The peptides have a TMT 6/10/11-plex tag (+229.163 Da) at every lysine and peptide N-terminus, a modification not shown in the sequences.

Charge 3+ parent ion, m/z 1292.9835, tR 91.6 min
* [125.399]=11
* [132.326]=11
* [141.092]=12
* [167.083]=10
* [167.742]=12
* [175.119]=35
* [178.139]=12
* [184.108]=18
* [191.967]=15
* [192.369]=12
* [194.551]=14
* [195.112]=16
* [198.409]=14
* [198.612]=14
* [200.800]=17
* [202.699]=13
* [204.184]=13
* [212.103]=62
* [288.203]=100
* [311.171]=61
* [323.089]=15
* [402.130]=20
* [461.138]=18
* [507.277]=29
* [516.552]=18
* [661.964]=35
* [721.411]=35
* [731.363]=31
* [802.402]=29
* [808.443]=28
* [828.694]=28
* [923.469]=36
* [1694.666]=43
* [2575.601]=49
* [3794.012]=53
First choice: GGYTISDNSSNNEPNVILIGTGSELEIAAAAADDLR (low)
Precursor neutral mass: 3875.929 Da
Labelled peaks:
y2 288.203
internal-PNV 311.171
b7 923.469
b5 721.411
y1 175.119
y7 731.363
y8 802.402
b3 507.277
b6 808.443

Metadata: Sample origin: Lathyrus oleraceus subsp. oleraceus. Digestion: trypsin. The measurements were made on Q Exactive.